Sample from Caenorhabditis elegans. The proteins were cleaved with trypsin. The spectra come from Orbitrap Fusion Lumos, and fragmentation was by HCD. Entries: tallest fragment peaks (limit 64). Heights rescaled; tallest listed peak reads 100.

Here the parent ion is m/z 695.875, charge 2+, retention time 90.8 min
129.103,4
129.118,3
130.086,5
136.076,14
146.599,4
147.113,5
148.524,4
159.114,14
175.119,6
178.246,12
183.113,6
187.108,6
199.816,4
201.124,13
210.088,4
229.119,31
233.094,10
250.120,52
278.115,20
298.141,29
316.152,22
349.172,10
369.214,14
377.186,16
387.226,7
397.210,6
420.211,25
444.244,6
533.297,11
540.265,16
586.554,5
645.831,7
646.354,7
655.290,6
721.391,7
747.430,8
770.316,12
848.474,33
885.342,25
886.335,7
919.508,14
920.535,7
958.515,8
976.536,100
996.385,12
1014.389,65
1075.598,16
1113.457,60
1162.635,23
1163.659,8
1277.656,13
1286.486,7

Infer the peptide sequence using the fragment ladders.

The 2+ precursor at m/z 695.875 corresponds to a neutral mass of 1389.735 Da.

y ladder as read from the C-terminus, with water plus a proton (19.018) as the base:
y1 147.113: +128.095 = K
y3 349.172: +202.059 = maybe A + M, or D + S; order not shown
y4 420.211: +71.039 = A
y5 533.297: +113.086 = L/I
y7 747.430: +214.133 = maybe L/I + T; order not shown
y8 848.474: +101.044 = T
y9 919.508: +71.034 = A
y10 976.536: +57.028 = G
y11 1075.598: +99.062 = V
y12 1162.635: +87.037 = S
y13 1277.656: +115.021 = D
Gap from the last y ion to MH+: 113.09 = L/I

Beginning at a proton (1.007), read the b ions from the N-terminus:
b2 229.119: +228.112 = maybe D + L/I, or E + V, or M + P; order not shown
b3 316.152: +87.033 = S

That gives LDSVGAT(214.133 Da)LA(202.059 Da)K; these steps do not settle the rest. Mass does not tell L from I, so L stands for either.

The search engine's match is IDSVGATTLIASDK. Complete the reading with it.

214.133 Da is TL, whose residues add up to 214.132.
202.059 Da is SD, whose residues add up to 202.059.
The whole peptide comes to 1389.735 Da, against 1389.735 measured.

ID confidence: 0.99
Interpreted peaks: y1-H2O = 129.103, y1-NH3 = 130.086, y1 = 147.113, SV-CO internal = 159.114, SV internal = 187.108, a2 = 201.124, b2 = 229.119, b3-H2O = 298.141, b3 = 316.152, y3 = 349.172, ATTL internal = 387.226, b4-H2O = 397.210, y4 = 420.211, y5 = 533.297, y7 = 747.430, y8 = 848.474, y9 = 919.508, y10-H2O = 958.515, y10 = 976.536, y11 = 1075.598, y12 = 1162.635, y13 = 1277.656